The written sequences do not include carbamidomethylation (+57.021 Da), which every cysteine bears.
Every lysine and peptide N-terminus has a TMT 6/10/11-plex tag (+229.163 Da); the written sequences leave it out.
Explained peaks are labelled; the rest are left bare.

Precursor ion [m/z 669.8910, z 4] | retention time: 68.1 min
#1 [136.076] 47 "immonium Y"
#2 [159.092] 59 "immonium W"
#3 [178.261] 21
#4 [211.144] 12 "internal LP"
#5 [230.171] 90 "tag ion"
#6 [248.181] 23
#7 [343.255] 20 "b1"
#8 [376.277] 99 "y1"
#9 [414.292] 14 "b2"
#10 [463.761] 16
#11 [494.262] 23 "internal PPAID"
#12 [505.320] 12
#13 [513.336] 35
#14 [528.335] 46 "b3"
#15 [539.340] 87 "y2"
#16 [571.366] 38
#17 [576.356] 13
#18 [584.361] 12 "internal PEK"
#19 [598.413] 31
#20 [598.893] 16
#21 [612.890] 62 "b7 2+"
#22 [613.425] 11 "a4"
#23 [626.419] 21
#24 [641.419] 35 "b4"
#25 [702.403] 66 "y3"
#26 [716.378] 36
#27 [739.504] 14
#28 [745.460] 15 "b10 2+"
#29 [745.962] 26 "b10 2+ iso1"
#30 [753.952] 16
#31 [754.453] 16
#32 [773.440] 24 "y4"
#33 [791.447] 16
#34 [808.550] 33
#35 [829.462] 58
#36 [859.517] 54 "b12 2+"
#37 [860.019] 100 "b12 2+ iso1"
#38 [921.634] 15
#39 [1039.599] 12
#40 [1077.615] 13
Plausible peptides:
  LANLPEKPPAIDWAYYK (99%)
Modifications: only the fixed ones
Formula: C120[13C]12H201N24[15N]3O31
Monoisotopic mass: 2675.5295 Da
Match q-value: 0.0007
Species: Cricetulus griseus
Probably co-isolated: VLGVPIIVQASQAEK, 3+, precursor 670.75. Ions: y2 = 505.320, y3 = 576.356, b4 = 598.413, y5 = 791.447, b6 = 808.550, b7 = 921.634

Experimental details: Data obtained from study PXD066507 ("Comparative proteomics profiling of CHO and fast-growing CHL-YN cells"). Organism of origin: Cricetulus griseus. Sample conditions: tmt channels: CHO-K1-IgG cells, CHL-YN-IgG cells, lung tissue (triplicates); fraction: 24. The protease here was trypsin. Instrument: Orbitrap Fusion Lumos (fragmentation by HCD).